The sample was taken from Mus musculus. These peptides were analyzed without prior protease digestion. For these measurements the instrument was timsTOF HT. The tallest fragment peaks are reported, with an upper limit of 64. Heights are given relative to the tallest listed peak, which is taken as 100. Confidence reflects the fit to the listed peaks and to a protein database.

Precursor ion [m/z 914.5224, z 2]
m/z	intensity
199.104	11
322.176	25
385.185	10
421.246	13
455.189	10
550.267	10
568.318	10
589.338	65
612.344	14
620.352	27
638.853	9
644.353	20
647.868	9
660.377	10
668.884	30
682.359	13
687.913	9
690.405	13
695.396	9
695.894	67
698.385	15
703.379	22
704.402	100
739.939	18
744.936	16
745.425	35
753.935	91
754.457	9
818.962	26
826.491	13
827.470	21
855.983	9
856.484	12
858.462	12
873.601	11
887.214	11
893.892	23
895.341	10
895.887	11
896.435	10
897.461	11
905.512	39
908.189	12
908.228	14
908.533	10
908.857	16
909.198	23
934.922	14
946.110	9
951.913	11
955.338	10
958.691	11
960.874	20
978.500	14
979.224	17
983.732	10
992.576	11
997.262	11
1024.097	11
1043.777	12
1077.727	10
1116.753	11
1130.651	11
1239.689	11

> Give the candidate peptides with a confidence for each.
1) QAANSLLKLSVNPAVFGV (0.99)

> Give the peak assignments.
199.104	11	none
322.176	25	y3
385.185	10	b4
421.246	13	y4
455.189	10	b5-NH3
550.267	10	none
568.318	10	none
589.338	65	y6
612.344	14	none
620.352	27	b12++
638.853	9	none
644.353	20	none
647.868	9	none
660.377	10	b13-NH3++
668.884	30	b13++
682.359	13	none
687.913	9	none
690.405	13	none
695.396	9	b14-H2O++
695.894	67	b14-NH3++
698.385	15	b7
703.379	22	y7
704.402	100	b14++
739.939	18	none
744.936	16	b15-H2O++
745.425	35	b15-NH3++
753.935	91	b15++
754.457	9	none
818.962	26	b16-NH3++
826.491	13	none
827.470	21	b16++
855.983	9	b17++
856.484	12	b17++ M+1
858.462	12	none
873.601	11	none
887.214	11	none
893.892	23	none
895.341	10	none
895.887	11	none
896.435	10	none
897.461	11	none
905.512	39	parent-H2O++
908.189	12	none
908.228	14	none
908.533	10	none
908.857	16	none
909.198	23	none
934.922	14	none
946.110	9	none
951.913	11	none
955.338	10	none
958.691	11	none
960.874	20	none
978.500	14	none
979.224	17	none
983.732	10	none
992.576	11	none
997.262	11	none
1024.097	11	none
1043.777	12	none
1077.727	10	none
1116.753	11	none
1130.651	11	y11
1239.689	11	none